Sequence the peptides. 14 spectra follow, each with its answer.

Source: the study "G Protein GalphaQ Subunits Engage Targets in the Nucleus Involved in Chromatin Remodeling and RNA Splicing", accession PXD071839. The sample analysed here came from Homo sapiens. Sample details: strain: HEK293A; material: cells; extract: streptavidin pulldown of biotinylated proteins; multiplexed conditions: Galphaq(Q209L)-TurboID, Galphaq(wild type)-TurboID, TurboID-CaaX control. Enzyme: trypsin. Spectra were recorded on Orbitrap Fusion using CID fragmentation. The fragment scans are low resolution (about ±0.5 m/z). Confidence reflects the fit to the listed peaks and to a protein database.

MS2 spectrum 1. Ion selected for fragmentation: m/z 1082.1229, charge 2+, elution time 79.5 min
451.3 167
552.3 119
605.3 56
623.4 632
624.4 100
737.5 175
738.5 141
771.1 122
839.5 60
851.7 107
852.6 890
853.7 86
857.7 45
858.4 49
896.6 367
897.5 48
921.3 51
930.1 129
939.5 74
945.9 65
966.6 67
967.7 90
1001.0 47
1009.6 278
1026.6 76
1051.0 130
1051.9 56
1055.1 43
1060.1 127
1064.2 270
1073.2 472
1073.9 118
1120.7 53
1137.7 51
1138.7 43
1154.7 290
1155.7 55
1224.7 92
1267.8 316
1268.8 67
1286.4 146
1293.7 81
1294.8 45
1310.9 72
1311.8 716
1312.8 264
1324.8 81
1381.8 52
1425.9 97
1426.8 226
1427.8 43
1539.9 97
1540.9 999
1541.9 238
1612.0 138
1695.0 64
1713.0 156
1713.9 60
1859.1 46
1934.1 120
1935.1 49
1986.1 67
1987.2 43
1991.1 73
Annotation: {"451.3": "y1 +K[TMTpro]", "552.3": "y2 +T", "623.4": "y3 +A", "738.5": "y4 +D", "839.5": "y5 +T", "896.6": "y6 +G", "1224.7": "y9 +SQL", "1311.8": "y10 +S", "1426.8": "y11 +D", "737.5": "b1 +[TMTpro]-K[TMTpro]", "852.6": "b2 +D", "939.5": "b3 +S", "1026.6": "b4 +S", "1154.7": "b5 +Q", "1267.8": "b6 +L", "1324.8": "b7 +G", "1425.9": "b8 +T", "1540.9": "b9 +D", "771.1": "b9++", "1612.0": "b10 +A", "1713.0": "b11 +T", "1120.7": "y8-NH3", "1293.7": "y10-H2O", "1695.0": "b11-H2O", "1009.6": "y7 or b4-NH3", "1073.2": "precursor-H2O++", "624.4": "y3 isotope", "853.7": "b2 isotope", "897.5": "y6 isotope", "1155.7": "b5 isotope", "1268.8": "b6 isotope", "1312.8": "y10 isotope", "1427.8": "y11 isotope", "1541.9": "b9 isotope", "1713.9": "b11 isotope"}
What it could be:
* [TMTpro]-K[TMTpro]DSSQLGTDATK[TMTpro] (confident, 99%)
Order not shown by the fragments: none

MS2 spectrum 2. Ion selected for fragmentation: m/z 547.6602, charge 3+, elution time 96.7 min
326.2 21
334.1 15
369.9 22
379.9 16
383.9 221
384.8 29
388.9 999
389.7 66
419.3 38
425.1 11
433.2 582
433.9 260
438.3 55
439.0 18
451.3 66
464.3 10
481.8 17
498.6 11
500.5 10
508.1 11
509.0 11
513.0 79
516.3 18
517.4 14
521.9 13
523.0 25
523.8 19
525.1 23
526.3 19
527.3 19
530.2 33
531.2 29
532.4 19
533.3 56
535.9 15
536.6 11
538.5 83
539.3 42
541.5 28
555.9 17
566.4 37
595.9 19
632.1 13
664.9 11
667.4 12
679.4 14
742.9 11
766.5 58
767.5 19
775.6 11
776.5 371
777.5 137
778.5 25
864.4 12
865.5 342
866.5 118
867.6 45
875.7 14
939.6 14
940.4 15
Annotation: {"451.3": "y1 +K[TMTpro]", "566.4": "y2 +D", "776.5": "y4 +PL", "388.9": "y4++", "438.3": "y5++ +V", "539.3": "b2 +[TMTpro]-SM[Oxidation]", "766.5": "b4 +QV", "383.9": "b4++", "865.5": "b5 +V", "433.2": "b5++", "538.5": "b7++ +PL", "767.5": "b4 isotope", "777.5": "y4 isotope", "866.5": "b5 isotope"}
What it could be:
* [TMTpro]-SM[Oxidation]QVVPLDK[TMTpro] (confident, 99%)
Order not shown by the fragments: S1-M2, Q3-V4, P6-L7

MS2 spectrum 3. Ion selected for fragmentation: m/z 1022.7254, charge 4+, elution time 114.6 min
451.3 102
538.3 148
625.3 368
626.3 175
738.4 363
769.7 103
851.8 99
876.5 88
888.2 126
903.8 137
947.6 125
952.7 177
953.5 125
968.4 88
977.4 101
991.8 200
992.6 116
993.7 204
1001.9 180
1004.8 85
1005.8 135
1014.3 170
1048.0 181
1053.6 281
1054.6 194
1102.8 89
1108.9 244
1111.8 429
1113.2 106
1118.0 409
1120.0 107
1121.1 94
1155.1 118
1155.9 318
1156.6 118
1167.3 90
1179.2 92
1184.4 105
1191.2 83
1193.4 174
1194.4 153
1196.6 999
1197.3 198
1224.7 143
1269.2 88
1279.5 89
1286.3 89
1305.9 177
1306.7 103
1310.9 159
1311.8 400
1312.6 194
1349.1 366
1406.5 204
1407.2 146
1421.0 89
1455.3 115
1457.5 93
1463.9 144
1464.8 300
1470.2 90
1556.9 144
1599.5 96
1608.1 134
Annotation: {"451.3": "y1 +K[TMTpro]", "538.3": "y2 +S", "625.3": "y3 +S", "738.4": "y4 +L", "991.8": "y15++", "1464.8": "y23++", "1048.0": "y25+++ +GR", "1120.0": "y27+++ +SE", "947.6": "b6", "888.2": "b13++", "952.7": "b14++ +E", "1053.6": "b16++ +SD", "1349.1": "b22++", "1406.5": "b23++ +D", "1463.9": "b24++ +D", "1556.9": "b25++ +W", "1184.4": "b29+++", "626.3": "y3 isotope"}
What it could be:
* [TMTpro]-IALESEGRPEEQMESDNC[Carbamidomethyl]SGGDDDWTHLSSK[TMTpro] (confident, 99%)
Order not shown by the fragments: I1-E4, S5-E6, G7-R8, P9-M13, S15-D16, N17-D22, T26-H27

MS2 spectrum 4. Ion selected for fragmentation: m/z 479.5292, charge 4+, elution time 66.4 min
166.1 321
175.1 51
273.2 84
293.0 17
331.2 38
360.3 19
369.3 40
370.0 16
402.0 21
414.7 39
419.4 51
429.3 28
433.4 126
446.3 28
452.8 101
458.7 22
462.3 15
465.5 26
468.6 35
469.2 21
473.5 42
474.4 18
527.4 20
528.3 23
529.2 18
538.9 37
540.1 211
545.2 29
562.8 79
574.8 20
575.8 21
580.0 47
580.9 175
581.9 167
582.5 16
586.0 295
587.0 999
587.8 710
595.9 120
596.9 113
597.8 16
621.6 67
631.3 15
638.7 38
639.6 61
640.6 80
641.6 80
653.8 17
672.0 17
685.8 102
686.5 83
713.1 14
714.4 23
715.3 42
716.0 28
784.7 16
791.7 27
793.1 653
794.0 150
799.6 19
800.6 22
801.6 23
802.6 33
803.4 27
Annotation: {"175.1": "y1 +R", "331.2": "y2 +R", "166.1": "y2++", "446.3": "y3 +D", "545.2": "y4 +V", "273.2": "y4++", "419.4": "y6++ +YE", "433.4": "b2++ +[TMTpro]-K[TMTpro]Q", "540.1": "b4++ +VN", "621.6": "b5++ +Y", "685.8": "b6++ +E", "793.1": "b8++ +VD", "527.4": "y4-H2O", "528.3": "y4-NH3", "580.9": "y9-H2O++ or b9+++"}
What it could be:
* [TMTpro]-K[TMTpro]QVNYEVDRR (confident, 99%)
Order not shown by the fragments: K1-Q2, V3-N4

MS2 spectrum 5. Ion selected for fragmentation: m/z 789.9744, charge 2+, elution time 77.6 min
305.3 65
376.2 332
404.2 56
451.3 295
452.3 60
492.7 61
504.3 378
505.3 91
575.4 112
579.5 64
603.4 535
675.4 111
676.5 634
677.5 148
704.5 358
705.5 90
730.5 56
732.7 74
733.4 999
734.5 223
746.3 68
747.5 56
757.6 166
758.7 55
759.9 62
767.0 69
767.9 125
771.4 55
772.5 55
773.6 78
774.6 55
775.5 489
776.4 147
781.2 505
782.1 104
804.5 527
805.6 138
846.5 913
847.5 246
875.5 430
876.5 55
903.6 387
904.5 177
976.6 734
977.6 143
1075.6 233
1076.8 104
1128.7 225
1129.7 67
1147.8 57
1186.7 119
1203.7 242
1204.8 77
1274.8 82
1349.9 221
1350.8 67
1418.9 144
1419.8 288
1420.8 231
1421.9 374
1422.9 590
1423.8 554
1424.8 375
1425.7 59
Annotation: {"451.3": "y1 +K[TMTpro]", "579.5": "y2 +Q", "676.5": "y3 +P", "733.4": "y4 +G", "804.5": "y5 +A", "875.5": "y6 +A", "976.6": "y7 +T", "1075.6": "y8 +V", "1203.7": "y9 +Q", "376.2": "b1 +[TMTpro]-A", "504.3": "b2 +Q", "603.4": "b3 +V", "704.5": "b4 +T", "775.5": "b5 +A", "846.5": "b6 +A", "903.6": "b7 +G", "1128.7": "b9 +PQ", "1186.7": "y9-NH3", "757.6": "b5-H2O", "575.4": "a3", "781.2": "precursor-H2O++", "452.3": "y1 isotope", "505.3": "b2 isotope", "677.5": "y3 isotope", "705.5": "b4 isotope", "734.5": "y4 isotope", "758.7": "b5-H2O isotope", "776.4": "b5 isotope", "805.6": "y5 isotope", "847.5": "b6 isotope", "876.5": "y6 isotope", "904.5": "b7 isotope", "977.6": "y7 isotope", "1076.8": "y8 isotope", "1129.7": "b9 isotope", "1204.8": "y9 isotope"}
What it could be:
* [TMTpro]-AQVTAAGPQK[TMTpro] (confident, 99%)
Order not shown by the fragments: none

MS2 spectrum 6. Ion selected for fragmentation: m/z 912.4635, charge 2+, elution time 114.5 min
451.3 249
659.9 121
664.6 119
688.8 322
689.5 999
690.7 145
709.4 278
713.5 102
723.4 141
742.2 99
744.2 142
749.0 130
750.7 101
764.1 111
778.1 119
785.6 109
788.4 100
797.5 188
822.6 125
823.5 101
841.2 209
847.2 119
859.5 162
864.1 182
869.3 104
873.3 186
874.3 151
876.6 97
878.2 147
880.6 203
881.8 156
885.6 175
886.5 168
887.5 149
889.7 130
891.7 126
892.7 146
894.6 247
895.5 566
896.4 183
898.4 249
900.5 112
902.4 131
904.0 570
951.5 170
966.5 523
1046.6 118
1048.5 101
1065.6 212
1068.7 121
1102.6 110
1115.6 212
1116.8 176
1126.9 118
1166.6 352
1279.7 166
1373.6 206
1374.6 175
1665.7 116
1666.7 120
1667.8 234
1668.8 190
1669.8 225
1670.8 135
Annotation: {"451.3": "y1 +K[TMTpro]", "713.5": "y3 +YV", "1115.6": "y6 +LEC[Carbamidomethyl]", "709.4": "b3 +[TMTpro]-C[Carbamidomethyl]ED", "951.5": "b5 +LE", "1373.6": "b8 +C[Carbamidomethyl]YV", "1116.8": "y6 isotope", "1374.6": "b8 isotope"}
What it could be:
* [TMTpro]-C[Carbamidomethyl]EDLEC[Carbamidomethyl]YVK[TMTpro] (probable, 90%)
Order not shown by the fragments: C1-D3, L4-E5, Y7-V8

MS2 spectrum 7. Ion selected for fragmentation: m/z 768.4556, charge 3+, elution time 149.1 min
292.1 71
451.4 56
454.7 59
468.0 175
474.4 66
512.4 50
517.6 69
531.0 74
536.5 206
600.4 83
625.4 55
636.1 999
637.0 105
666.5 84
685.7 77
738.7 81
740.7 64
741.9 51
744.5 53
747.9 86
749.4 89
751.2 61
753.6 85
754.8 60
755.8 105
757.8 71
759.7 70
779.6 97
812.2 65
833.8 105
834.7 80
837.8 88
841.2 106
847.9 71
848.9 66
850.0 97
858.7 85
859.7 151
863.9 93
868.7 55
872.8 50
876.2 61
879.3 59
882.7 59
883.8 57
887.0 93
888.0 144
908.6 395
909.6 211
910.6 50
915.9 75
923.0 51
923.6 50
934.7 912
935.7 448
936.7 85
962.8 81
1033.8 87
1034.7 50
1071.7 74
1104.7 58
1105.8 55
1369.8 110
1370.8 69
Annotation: {"512.4": "y4", "625.4": "y5 +L", "738.7": "y6 +I", "837.8": "y7 +V", "934.7": "y8 +P", "468.0": "y8++", "1033.8": "y9 +V", "517.6": "y9++", "1104.7": "y10 +A", "666.5": "b3 +[TMTpro]-TLF", "779.6": "b4 +L", "908.6": "b5 +E", "1071.7": "b6 +Y", "536.5": "b6++", "600.4": "b7++ +Q", "636.1": "b8++ +A", "1369.8": "b9 +V", "685.7": "b9++", "909.6": "b5 isotope", "935.7": "y8 isotope", "1034.7": "y9 isotope", "1370.8": "b9 isotope"}
What it could be:
* [TMTpro]-TLFLEYQAVPVILSHLR (confident, 99%)
Order not shown by the fragments: T1-F3, S14-R17

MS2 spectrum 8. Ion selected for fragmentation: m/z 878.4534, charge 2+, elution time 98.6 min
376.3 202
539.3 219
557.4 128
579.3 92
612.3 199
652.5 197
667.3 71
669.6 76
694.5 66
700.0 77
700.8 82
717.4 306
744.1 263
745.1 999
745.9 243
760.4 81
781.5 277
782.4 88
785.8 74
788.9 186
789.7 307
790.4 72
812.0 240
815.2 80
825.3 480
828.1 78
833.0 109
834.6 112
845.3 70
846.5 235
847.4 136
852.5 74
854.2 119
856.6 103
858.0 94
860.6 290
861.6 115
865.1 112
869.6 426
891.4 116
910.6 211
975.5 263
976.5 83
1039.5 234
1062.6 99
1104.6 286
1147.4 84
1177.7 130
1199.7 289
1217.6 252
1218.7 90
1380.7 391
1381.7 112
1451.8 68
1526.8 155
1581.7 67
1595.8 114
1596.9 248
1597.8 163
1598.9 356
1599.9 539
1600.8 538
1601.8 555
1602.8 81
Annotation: {"557.4": "y5", "717.4": "y6 +C[Carbamidomethyl]", "846.5": "y7 +E", "975.5": "y8 +E", "1104.6": "y9 +E", "1217.6": "y10 +L", "1380.7": "y11 +Y", "376.3": "b1 +[TMTpro]-A", "539.3": "b2 +Y", "652.5": "b3 +L", "781.5": "b4 +E", "910.6": "b5 +E", "1039.5": "b6 +E", "1581.7": "b11", "1451.8": "b10-NH3", "1199.7": "b7 or y10-H2O", "869.6": "precursor-H2O++", "782.4": "b4 isotope", "847.4": "y7 isotope", "976.5": "y8 isotope", "1218.7": "y10 isotope", "1381.7": "y11 isotope"}
What it could be:
* [TMTpro]-AYLEEEC[Carbamidomethyl]PATLR (confident, 99%)
Order not shown by the fragments: P8-L11

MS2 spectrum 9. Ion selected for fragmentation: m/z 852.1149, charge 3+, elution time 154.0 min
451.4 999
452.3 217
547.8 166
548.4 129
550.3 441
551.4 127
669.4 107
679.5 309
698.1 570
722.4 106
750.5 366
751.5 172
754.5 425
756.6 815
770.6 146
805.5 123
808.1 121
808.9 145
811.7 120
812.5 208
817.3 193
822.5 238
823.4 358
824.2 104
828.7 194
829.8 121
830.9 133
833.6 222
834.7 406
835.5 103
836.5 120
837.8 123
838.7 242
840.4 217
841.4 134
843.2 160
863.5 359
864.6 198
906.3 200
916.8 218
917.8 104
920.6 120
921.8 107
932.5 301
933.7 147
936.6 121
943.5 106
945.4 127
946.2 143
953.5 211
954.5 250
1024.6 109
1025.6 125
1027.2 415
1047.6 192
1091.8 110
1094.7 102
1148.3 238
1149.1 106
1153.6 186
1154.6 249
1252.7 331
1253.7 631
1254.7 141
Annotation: {"722.4": "y6", "932.5": "y8 +PL", "1047.6": "y9 +D", "1094.7": "b7", "698.1": "b10++ +DQG", "754.5": "b11++ +L", "945.4": "b15++", "1027.2": "b16++ +Y", "1091.8": "b17++ +E", "1148.3": "b18++ +I", "933.7": "y8 isotope"}
What it could be:
* [TMTpro]-ESSLM[Oxidation]LLDQGLDPLGYEIQL (probable, 90%)
Order not shown by the fragments: E1-L7, D8-G10, P13-L14, Q19-L20

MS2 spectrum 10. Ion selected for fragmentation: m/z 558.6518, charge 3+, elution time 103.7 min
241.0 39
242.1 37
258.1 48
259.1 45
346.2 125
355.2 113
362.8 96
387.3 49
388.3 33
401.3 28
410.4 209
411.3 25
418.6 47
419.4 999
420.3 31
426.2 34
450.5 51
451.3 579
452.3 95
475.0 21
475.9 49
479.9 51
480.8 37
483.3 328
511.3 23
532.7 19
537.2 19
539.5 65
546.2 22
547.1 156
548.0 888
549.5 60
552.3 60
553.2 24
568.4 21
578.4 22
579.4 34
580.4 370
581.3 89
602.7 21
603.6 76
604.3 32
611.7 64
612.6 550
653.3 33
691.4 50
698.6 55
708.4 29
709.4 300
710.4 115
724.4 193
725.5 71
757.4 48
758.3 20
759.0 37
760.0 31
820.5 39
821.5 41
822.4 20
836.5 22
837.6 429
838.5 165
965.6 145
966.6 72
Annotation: {"451.3": "y1 +K[TMTpro]", "580.4": "y2 +E", "709.4": "y3 +E", "355.2": "y3++", "475.9": "y5++ +LQ", "568.4": "y7++ +NA", "653.3": "b3 +[TMTpro]-SFN", "724.4": "b4 +A", "362.8": "b4++", "965.6": "b6 +LQ", "483.3": "b6++", "548.0": "b7++ +E", "612.6": "b8++ +E", "691.4": "y3-H2O", "410.4": "b5-H2O++ or y4-H2O++", "419.4": "y4++ or b5++", "837.6": "y4 or b5", "452.3": "y1 isotope", "581.3": "y2 isotope", "710.4": "y3 isotope", "725.5": "b4 isotope", "966.6": "b6 isotope"}
What it could be:
* [TMTpro]-SFNALQEEK[TMTpro] (confident, 98%)
Order not shown by the fragments: S1-F2, L5-Q6

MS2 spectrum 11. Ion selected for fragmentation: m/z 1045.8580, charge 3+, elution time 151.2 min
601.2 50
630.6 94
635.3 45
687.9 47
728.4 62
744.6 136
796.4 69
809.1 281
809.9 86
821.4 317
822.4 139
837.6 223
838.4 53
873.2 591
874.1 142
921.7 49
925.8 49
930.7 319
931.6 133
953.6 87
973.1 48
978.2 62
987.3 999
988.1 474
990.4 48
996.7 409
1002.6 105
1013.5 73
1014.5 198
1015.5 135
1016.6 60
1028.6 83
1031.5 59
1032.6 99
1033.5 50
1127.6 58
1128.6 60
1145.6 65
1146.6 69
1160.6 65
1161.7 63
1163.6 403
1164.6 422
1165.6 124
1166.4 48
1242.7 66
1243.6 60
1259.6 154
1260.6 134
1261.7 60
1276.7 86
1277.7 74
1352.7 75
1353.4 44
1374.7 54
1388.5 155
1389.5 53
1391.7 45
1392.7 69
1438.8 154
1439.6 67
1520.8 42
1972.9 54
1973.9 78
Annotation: {"1163.6": "y10", "1276.7": "y11 +I", "1391.7": "y12 +D", "635.3": "b4", "821.4": "b6 +GE", "1031.5": "b8 +PL", "1160.6": "b9 +E", "1259.6": "b10 +V", "630.6": "b10++", "1374.7": "b11 +D", "744.6": "b12++ +L", "809.1": "b13++ +E", "837.6": "b14++ +G", "873.2": "b15++ +A", "930.7": "b16++ +D", "1972.9": "b17 +I", "987.3": "b17++", "1145.6": "y10-H2O", "1013.5": "b8-H2O", "1014.5": "b8-NH3", "921.7": "b16-H2O++", "978.2": "b17-H2O++", "822.4": "b6 isotope", "1015.5": "b8-NH3 isotope", "1260.6": "b10 isotope", "1277.7": "y11 isotope", "1973.9": "b17 isotope"}
What it could be:
* [TMTpro]-GDSAGEPLEVDLEGADIPYEDIIATEI (probable, 90%)
Order not shown by the fragments: G1-A4, G5-E6, P7-L8, P18-I27

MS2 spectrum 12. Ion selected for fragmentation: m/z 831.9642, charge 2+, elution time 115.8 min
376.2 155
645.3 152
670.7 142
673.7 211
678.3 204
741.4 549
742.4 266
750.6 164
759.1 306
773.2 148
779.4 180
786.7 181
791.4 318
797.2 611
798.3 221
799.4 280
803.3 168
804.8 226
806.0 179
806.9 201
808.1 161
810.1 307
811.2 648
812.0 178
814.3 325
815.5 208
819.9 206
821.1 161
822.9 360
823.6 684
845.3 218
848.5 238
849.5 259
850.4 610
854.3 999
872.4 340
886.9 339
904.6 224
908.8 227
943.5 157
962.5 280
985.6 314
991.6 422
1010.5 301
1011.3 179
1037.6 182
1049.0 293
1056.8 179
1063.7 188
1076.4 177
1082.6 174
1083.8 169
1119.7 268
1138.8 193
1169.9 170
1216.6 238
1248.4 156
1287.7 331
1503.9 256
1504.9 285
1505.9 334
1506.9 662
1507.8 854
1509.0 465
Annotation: {"645.3": "y7", "759.1": "y8 +N", "872.4": "y9 +L", "985.6": "y10 +L", "1056.8": "y11 +A", "1216.6": "y12 +C[Carbamidomethyl]", "1287.7": "y13 +A", "376.2": "b1 +[TMTpro]-A", "678.3": "b4 +AC[Carbamidomethyl]A", "791.4": "b5 +L", "904.6": "b6 +L", "773.2": "b5-H2O", "822.9": "precursor-H2O++"}
What it could be:
* [TMTpro]-AAC[Carbamidomethyl]ALLNSGGGVIR (confident, 99%)
Order not shown by the fragments: S8-R14

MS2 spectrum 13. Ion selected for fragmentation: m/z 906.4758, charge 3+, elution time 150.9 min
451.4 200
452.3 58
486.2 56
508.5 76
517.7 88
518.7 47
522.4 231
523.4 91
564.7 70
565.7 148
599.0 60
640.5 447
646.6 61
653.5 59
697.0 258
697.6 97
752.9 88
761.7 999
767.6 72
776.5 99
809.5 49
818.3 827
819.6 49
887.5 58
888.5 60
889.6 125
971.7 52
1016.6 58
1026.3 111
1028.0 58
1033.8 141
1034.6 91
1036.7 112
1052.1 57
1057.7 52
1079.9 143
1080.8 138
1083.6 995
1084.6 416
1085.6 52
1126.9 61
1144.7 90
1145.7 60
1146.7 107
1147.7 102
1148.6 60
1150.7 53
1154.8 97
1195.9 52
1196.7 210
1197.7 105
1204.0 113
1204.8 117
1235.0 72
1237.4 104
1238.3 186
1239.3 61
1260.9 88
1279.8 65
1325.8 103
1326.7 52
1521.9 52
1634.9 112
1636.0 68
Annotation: {"887.5": "y7", "1083.6": "y9 +PV", "1196.7": "y10 +I", "599.0": "y10++", "1325.8": "y11 +E", "776.5": "b5", "889.6": "b6 +L", "1036.7": "b7 +F", "1150.7": "b8 +N", "1279.8": "b9 +E", "640.5": "b9++", "697.0": "b10++ +L", "1521.9": "b11 +E", "761.7": "b11++", "1634.9": "b12 +I", "818.3": "b12++", "1154.8": "y20-H2O++", "1084.6": "y9 isotope", "1197.7": "y10 isotope", "1326.7": "y11 isotope", "1636.0": "b12 isotope"}
What it could be:
* [TMTpro]-SGVEVLFNELEIPVEEYSFGR (confident, 99%)
Order not shown by the fragments: S1-V5, P13-V14, E15-R21

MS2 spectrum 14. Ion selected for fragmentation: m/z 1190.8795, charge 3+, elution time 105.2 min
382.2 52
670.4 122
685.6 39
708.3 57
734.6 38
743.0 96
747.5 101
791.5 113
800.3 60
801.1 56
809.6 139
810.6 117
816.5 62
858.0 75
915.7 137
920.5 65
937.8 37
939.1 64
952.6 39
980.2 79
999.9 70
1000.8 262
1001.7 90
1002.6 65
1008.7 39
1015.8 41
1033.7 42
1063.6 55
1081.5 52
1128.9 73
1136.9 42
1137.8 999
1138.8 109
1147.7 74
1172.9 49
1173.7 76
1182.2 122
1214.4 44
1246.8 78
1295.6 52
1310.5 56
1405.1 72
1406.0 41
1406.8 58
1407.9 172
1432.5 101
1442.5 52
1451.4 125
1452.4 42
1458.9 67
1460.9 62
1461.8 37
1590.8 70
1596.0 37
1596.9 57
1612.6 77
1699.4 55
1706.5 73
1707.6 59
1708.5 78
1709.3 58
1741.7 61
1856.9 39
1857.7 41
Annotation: {"708.3": "y6", "952.6": "y8 +ED", "1081.5": "y9 +E", "1295.6": "y11 +TL", "1612.6": "y14 +GME", "1741.7": "y15 +E", "1856.9": "y16 +D", "1451.4": "y23++", "670.4": "b3 +[TMTpro]-SYD", "685.6": "b7++", "743.0": "b8++ +D", "858.0": "b10++ +DD", "915.7": "b11++ +D", "980.2": "b12++ +E", "1008.7": "b13++ +G", "1432.5": "b20++", "791.5": "b9-H2O++", "1857.7": "y16 isotope"}
What it could be:
* [TMTpro]-SYDK[TMTpro]PAVDDDDEGMETLEEDTEESSR (probable, 90%)
Order not shown by the fragments: S1-D3, K4-V7, M14-E15, T16-L17, E19-D20, T21-R26